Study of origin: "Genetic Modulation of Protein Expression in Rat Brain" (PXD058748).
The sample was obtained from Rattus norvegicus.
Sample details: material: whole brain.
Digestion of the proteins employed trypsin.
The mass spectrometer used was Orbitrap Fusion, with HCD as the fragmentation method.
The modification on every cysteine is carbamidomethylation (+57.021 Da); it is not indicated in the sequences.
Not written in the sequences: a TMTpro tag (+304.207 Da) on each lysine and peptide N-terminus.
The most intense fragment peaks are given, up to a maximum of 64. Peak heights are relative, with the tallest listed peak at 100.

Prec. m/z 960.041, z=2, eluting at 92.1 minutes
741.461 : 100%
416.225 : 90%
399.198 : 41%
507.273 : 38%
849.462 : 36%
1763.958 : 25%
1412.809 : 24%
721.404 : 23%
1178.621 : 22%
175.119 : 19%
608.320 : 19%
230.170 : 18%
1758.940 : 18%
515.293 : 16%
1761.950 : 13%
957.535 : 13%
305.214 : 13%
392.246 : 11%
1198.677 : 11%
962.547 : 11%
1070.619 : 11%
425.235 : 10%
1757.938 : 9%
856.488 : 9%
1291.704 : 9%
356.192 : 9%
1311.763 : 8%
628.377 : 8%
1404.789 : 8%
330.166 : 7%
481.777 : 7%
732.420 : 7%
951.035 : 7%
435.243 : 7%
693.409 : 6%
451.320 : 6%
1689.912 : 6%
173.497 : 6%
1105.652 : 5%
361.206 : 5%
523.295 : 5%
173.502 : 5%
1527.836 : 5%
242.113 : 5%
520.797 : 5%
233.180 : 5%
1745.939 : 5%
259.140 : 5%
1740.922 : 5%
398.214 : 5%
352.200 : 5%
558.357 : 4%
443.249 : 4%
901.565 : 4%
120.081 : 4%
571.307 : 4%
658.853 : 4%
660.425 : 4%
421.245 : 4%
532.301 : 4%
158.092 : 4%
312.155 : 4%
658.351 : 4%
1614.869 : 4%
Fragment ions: 175.12 y1+, 416.23 y4+, 515.29 y5+, 628.38 y6+, 741.46 y7+, 856.49 y8+, 957.54 y9+, 1070.62 y10+, 1198.68 y11+, 1311.76 y12+, 1412.81 y13+, 1527.84 y14+, 392.25 b1+, 507.27 b2+, 608.32 b3+, 721.40 b4+, 849.46 b5+, 962.55 b6+, 1178.62 b8+, 1291.70 b9+, 1404.79 b10+, 158.09 y1-NH3+, 398.21 y4-H2O+, 399.20 y4-NH3+, 693.41 a4+, 951.04 precursor-H2O++, 242.11 int. PGS, 312.16 int. DTL-H2O, 330.17 int. DTL, 443.25 int. ITDL, 305.21 intact tag
Best hit: SDTLQITDLLVPGSR
Confidence in the match: 0.99
Modifications: only the fixed ones
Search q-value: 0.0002
Protein match: Microtubule-associated protein 2 (Map2, P15146)
Observed mass: 1918.067 Da